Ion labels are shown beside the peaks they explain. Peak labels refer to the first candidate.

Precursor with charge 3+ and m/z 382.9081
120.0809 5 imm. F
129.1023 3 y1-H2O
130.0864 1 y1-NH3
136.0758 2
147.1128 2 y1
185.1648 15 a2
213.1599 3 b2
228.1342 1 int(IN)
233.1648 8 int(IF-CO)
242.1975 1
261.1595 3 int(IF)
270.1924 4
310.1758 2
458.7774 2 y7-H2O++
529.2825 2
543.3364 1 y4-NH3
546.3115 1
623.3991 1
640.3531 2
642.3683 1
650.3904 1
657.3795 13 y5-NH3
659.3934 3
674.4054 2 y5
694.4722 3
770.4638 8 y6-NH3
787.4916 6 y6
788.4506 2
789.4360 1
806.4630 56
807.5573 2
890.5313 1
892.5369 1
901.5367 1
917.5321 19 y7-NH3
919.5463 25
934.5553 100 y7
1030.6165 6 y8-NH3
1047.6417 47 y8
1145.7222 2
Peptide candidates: {"VIFINTRRK": "toss-up, 50%", "VIFLNTRRK": "toss-up, 50%"}
Observed mass: 1145.702 Da

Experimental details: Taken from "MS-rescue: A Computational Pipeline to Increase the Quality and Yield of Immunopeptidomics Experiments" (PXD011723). In terms of species, the sample is from Homo sapiens. Experimental condition: strain: Jurkat; material: cells; health: T-cell acute lymphoblastic leukemia; treatment: lysis with Triton X-100; dose: 0.113% (w/v); detergent concentration: high relative to critical micelle concentration; extract: HLA class I immunoprecipitation (W6/32); fraction: pooled odd fractions. Digestion: none; peptides measured without protease treatment. Spectrometer: Orbitrap Fusion Lumos.